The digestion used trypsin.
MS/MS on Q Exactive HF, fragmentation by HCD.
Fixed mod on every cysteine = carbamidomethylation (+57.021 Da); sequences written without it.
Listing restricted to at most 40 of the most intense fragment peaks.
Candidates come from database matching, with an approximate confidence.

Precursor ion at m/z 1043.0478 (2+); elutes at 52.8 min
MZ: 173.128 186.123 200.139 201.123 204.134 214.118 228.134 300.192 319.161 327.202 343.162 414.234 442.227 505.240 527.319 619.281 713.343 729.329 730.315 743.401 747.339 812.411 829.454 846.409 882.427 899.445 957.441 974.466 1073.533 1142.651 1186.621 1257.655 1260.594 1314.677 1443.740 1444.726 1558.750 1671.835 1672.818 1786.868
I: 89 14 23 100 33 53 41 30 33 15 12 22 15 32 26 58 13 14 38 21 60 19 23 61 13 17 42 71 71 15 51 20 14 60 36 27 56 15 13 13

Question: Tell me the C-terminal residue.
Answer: It is lysine (K).

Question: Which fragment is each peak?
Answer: 204.13 y(2); 319.16 y(3); 505.24 y(4); 619.28 y(5); 747.34 y(6); 846.41 y(7); 974.47 y(8); 1073.53 y(9); 1186.62 y(10); 1257.66 y(11); 1314.68 y(12); 1558.75 y(14); 1671.84 y(15); 201.12 b(2); 300.19 b(3); 414.23 b(4); 527.32 b(5); 899.45 b(9); 186.12 y(2)-H2O; 729.33 y(6)-H2O; 730.32 y(6)-NH3; 957.44 y(8)-NH3; 882.43 b(9)-NH3; 173.13 a(2); 200.14 int. NL-CO; 214.12 int. VN; 228.13 int. NL; 327.20 int. IVN; 343.16 int. NLD; 442.23 int. VNLD

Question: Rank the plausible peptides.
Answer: SIVNLDEGALVQVQNWDGK, probable